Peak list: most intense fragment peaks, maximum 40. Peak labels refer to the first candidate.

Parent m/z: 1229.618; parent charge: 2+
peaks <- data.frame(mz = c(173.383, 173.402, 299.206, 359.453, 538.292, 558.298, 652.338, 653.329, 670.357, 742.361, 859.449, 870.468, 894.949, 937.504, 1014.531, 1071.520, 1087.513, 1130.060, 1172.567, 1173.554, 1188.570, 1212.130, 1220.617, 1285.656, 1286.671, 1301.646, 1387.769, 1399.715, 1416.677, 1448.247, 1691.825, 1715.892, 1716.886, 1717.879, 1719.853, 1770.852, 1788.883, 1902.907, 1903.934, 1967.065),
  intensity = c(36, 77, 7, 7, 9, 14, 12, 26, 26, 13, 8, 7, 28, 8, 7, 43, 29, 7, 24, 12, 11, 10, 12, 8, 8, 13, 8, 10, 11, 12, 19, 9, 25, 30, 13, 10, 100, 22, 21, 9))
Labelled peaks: 558.298: y(4), 1071.520: y(8), 1172.567: y(9) +T, 1285.656: y(10) +L, 1399.715: y(11) +N, 1788.883: y(14) +P[+15.9949]YL, 894.949: y(14)^2, 1902.907: y(15) +N, 670.357: b(7), 1286.671: b(12), 1770.852: y(14)-18, 538.292: b(6)-18, 652.338: b(7)-18, 653.329: b(7)-17, 1220.617: p-18^2
Peptide candidates:
1) LGGVTQNP[+15.9949]YLNLTPETWYFTK	very weak

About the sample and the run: The sample is from Ferrimicrobium acidiphilum DSM 19497. Sample conditions: run type: fraction series; strain: DSM 19497; material: cells; fraction: basic reverse phase fraction 02. Protease for the digest: trypsin. The spectra come from Orbitrap Fusion, and fragmentation was by HCD.